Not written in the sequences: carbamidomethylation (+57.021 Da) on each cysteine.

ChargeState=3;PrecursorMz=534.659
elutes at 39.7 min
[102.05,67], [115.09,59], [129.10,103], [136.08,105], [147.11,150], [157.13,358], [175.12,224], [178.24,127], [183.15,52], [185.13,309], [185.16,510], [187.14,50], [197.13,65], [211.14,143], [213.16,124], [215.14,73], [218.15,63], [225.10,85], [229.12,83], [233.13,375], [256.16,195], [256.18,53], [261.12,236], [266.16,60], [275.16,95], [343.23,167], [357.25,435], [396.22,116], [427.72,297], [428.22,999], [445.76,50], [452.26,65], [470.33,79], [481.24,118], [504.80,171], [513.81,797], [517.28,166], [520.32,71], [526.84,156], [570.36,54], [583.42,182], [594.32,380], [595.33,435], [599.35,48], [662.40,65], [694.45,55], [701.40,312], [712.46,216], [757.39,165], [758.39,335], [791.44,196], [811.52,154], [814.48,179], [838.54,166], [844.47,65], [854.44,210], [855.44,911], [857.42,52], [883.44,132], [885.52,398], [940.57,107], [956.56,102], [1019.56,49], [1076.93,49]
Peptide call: KHSVPLEVELLPLK, secure, 99%
Modifications: none
Formula: C75H128N18O20
Theoretical neutral mass: 1600.9552 Da
Explained intensity: 18%
Cleavages seen: 10 of 13
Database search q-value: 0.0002
Measured neutral mass: 1600.955 Da
Order not fixed by the main ion series: K1-H2, S3-V4, P12-L13
Fragment ions: immonium E = 102.05; y1-H2O = 129.10; y1 = 147.11; b2 = 266.16; b5++ = 275.16; y3 = 357.25; b7++ = 396.22; b8++ = 445.76; b4 = 452.26; y4 = 470.33; y5 = 583.42; b6 = 662.40; y6-H2O = 694.45; y6 = 712.46; b7 = 791.44; y7 = 811.52; y8 = 940.57; b9 = 1019.56

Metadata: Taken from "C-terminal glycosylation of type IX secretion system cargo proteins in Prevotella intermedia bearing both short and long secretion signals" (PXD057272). This sample is of Prevotella intermedia ATCC 25611 = DSM 20706 origin. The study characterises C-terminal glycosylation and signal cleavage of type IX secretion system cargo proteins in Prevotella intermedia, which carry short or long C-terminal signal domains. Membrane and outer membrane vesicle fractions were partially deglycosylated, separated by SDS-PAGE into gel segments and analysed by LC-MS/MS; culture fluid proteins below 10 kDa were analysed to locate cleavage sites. Recorded for this sample: strain: ATCC 25611; medium: brain-heart infusion and tryptic soy broth with hemin, vitamin K and cysteine; time: 24 h growth. The protein sample was treated with trypsin for digestion. Measured on Orbitrap Fusion Lumos (HCD).